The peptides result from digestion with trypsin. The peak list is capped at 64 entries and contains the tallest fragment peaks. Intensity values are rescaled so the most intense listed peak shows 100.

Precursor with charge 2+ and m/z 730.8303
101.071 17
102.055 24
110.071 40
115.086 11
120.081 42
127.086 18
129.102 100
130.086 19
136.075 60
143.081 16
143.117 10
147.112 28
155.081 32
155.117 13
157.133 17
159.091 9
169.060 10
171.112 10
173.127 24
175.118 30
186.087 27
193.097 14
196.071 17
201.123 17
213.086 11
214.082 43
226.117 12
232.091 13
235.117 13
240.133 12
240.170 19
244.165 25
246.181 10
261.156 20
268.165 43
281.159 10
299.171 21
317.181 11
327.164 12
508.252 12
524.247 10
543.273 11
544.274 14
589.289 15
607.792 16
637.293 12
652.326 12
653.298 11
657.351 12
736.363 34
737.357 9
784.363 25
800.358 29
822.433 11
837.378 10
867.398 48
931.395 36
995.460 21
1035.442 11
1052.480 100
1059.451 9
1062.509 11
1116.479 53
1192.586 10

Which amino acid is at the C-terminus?
R, arginine.

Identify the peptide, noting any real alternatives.
GSSIGQM(ox)FETTMR
Confidence: strong, 90%
Other possibilities: GSSIGQMFETTM(ox)R (very weak, 10%)
Same sequence; the site is what is uncertain.

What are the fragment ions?
175.118 [y1], 508.252 [y4], 637.293 [y5], 784.363 [y6], 931.395 [y7], 1059.451 [y8], 1116.479 [y9], 232.091 [b3], 867.398 [y7-CH4SO], 995.460 [y8-CH4SO], 1052.480 [y9-CH4SO], 214.082 [b3-H2O], 327.164 [b4-H2O], 299.171 [internal IGQ], 101.071 [immonium Q], 102.055 [immonium E], 120.081 [immonium F]

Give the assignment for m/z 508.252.
m/z 508.252 represents y4, namely the last 4 residues (TTMR), charge 1+.